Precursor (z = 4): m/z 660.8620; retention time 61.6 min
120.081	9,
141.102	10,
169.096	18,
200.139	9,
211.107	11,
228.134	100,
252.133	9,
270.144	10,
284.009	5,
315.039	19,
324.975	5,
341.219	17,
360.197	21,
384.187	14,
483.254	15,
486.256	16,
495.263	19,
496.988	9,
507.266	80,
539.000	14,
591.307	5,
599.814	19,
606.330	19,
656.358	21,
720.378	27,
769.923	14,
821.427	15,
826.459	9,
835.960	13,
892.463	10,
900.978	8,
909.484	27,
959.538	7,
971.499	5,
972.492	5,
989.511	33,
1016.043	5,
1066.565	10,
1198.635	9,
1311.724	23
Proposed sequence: GFRSIVEHVASKLNIPATNVFANR
Confidence: 90%
Modified residues: none | Molecular formula: C118H190N36O33 | Theoretical neutral mass: 2639.4296 Da | Explained intensity: 80% | Backbone bonds with an ion: 9 of 23 | Protein's organism: Homo sapiens | Measured neutral mass: 2639.419 Da | Residues whose order the peaks leave open: G1-K12, L13-N14, A22-R24
Fragment ions: 120.081 immonium F, 141.102 PA-CO internal, 169.096 PA internal, 200.139 LN-CO internal, 228.134 LN internal, 252.133 PAT-H2O internal, 270.144 PAT internal, 341.219 LNI internal, 360.197 y3, 384.187 PATN internal, 483.254 PATNV internal, 486.256 y9-H2O(2+), 495.263 y9(2+), 507.266 y4, 599.814 y11-H2O(2+), 606.330 y5, 656.358 b12(2+), 720.378 y6, 769.923 b14(2+), 821.427 y7, 826.459 b15(2+), 892.463 y8, 971.499 y9-H2O, 972.492 y9-NH3, 989.511 y9, 1198.635 y11-H2O, 1311.724 b12

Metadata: The sample derives from Homo sapiens. Fragment ions were generated by HCD.